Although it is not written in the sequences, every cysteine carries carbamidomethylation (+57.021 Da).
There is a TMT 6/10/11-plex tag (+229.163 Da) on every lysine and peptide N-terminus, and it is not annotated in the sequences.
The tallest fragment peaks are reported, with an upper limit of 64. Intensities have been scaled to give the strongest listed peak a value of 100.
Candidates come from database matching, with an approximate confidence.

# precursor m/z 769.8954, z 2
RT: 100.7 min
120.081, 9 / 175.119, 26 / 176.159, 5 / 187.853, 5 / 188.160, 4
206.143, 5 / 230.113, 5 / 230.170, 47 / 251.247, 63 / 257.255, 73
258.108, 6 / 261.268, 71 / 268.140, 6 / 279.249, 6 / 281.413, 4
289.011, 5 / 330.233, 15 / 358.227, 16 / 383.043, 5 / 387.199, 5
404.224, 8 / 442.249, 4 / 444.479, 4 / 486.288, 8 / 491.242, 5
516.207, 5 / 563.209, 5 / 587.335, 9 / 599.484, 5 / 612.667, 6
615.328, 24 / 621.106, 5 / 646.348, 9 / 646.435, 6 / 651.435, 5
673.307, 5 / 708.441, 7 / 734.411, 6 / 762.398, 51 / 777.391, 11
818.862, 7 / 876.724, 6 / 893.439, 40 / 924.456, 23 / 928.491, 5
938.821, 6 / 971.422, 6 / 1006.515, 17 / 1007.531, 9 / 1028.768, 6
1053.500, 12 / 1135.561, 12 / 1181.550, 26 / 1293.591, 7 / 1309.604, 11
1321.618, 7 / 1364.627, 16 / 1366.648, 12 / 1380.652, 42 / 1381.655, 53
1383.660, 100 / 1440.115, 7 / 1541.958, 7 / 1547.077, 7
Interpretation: QQEFMLETQR
Reliability: almost certain
Other contenders: none
PTMs: only the fixed ones
Precursor error: +0.1 ppm
Cleavages seen: 8 of 9
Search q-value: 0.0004
Residues whose order the peaks leave open: T8-Q9
Peak annotations: 175.12: y1, 404.22: y3, 646.35: y5, 777.39: y6, 924.46: y7, 1053.50: y8, 1181.55: y9, 358.23: b1, 486.29: b2, 615.33: b3, 762.40: b4, 893.44: b5, 1006.52: b6, 1135.56: b7, 387.20: y3-NH3, 330.23: a1, 587.34: a3, 120.08: imm(F), 230.17: tag ion

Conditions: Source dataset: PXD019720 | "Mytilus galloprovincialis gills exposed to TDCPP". Taxonomy: Mytilus galloprovincialis. Sample conditions: run type: fraction series; material: gills; mixed conditions: control, solvent control (acetone) and TDCPP 10 µg/L at 7 and 28 days; extract: high pH reversed-phase peptide fraction; fraction: fraction 3. Proteolytic enzyme: trypsin. Source instrument: LTQ Orbitrap Elite.